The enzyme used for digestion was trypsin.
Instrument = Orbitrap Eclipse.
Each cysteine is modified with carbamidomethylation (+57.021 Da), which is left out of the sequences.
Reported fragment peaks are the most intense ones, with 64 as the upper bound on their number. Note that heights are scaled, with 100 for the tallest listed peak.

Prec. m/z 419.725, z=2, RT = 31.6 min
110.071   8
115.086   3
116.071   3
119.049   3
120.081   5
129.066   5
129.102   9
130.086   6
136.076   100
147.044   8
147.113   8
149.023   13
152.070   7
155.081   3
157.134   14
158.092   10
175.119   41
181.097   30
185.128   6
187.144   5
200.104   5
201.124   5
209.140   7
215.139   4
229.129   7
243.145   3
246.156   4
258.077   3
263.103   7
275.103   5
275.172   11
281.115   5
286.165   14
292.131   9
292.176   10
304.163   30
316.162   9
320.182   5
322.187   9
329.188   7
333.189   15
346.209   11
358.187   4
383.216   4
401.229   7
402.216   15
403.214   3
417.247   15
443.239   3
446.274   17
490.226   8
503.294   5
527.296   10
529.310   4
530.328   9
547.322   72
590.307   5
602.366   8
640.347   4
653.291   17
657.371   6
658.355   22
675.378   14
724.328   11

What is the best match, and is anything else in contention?
YQTLSAR (very high, 99%)

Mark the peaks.
imm Y at 136.076, y1-NH3 at 158.092, y1 at 175.119, int TL-CO at 187.144, int LS at 201.124, int TL at 215.139, y2-NH3 at 229.129, y2 at 246.156, b2-NH3 at 275.103, b2 at 292.131, y3-NH3 at 316.162, y6-H2O++ at 329.188, y3 at 333.189, y4 at 446.274, y5-H2O at 529.310, y5 at 547.322, y6-H2O at 657.371, y6-NH3 at 658.355, y6 at 675.378

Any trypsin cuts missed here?
No site was missed.